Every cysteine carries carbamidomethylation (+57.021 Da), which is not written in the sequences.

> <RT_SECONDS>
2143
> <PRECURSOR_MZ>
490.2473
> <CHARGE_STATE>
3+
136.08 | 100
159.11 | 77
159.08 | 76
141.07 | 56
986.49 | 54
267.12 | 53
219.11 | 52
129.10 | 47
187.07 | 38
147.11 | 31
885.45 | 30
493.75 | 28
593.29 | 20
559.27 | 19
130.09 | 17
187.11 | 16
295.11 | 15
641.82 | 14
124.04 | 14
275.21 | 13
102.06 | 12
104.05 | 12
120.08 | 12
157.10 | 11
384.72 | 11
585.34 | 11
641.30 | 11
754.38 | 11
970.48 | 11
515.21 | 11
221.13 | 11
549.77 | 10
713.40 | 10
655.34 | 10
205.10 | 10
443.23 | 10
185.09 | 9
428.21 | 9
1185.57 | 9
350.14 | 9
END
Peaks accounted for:
- y1, 147.11
- y5, 655.34
- y6^2, 384.72
- y8, 970.48
- y10^2, 549.77
- y11, 1185.57
- y11^2, 593.29
- y12^2, 641.82
- b2, 187.11
- b5, 428.21
- y1-H2O, 129.10
- y1-NH3, 130.09
- a2, 159.11
- PSGASD internal, 515.21
- Imm-E, 102.06
Candidate: SVPSGASDLHELEK
How sure: confident
Alternatives: -
PTMs: none
Molecular formula: C62H101N17O24
Calculated mass: 1467.7205 Da
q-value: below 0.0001
Protein: MICOS complex subunit MIC60 (100123668, A0A7M7LUE4)
Protein positions: 222-235
Stretches of unproven order: S1-V2, S7-D8, H10-E13
Probable second peptide in the scan: GEYMTGDQFYKK (3+, m/z 489.56): b2 187.07, y2 275.21, b3 350.14, y4 585.34, y5 713.40, y7 885.45, y8 986.49

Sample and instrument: Species sampled: Nasonia vitripennis. The digesting enzyme was trypsin. The mass spectrometer was Q Exactive HF.